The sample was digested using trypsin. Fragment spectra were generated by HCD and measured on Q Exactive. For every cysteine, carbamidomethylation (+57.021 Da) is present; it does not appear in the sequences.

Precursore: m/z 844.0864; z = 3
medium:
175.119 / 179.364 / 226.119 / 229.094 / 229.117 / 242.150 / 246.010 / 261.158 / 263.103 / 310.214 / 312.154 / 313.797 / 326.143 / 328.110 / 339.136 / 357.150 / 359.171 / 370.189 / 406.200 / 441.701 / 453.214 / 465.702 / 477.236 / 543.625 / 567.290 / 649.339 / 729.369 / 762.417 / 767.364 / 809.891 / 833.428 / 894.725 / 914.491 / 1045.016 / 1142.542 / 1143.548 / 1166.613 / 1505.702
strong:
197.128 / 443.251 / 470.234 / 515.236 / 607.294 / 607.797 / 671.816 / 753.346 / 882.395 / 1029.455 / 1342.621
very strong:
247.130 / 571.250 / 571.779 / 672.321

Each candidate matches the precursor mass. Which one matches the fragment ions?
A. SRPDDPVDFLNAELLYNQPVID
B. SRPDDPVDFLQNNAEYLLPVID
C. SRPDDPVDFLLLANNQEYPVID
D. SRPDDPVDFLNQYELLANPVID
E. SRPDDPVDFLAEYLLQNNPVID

E (SRPDDPVDFLAEYLLQNNPVID). Matches (b and y ions) = 10 for A, 10 for B, 10 for C, 10 for D and 16 for E.

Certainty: 0.99
Fragment assignments: 197.13 PV internal, 229.09 NN internal, 229.12 y2-H2O+, 242.15 LQ internal, 247.13 y2+, 261.16 FL internal, 263.10 DF internal, 310.21 PVI internal, 312.15 DPV internal, 326.14 b6-NH3++, 357.15 QNN internal, 406.20 EYL internal, 441.70 b8++, 443.25 y4+, 470.23 LQNN internal, 477.24 LAEY internal, 515.24 b9++, 571.25 b5+, 571.78 b10++, 607.29 b11++, 607.80 b11++ iso1, 671.82 b12++, 672.32 b12++ iso1, 753.35 b13++, 767.36 b7+, 809.89 b14++, 882.40 b8+, 1029.46 b9+, 1142.54 b10+, 1143.55 b10+ iso1, 1342.62 b12+, 1505.70 b13+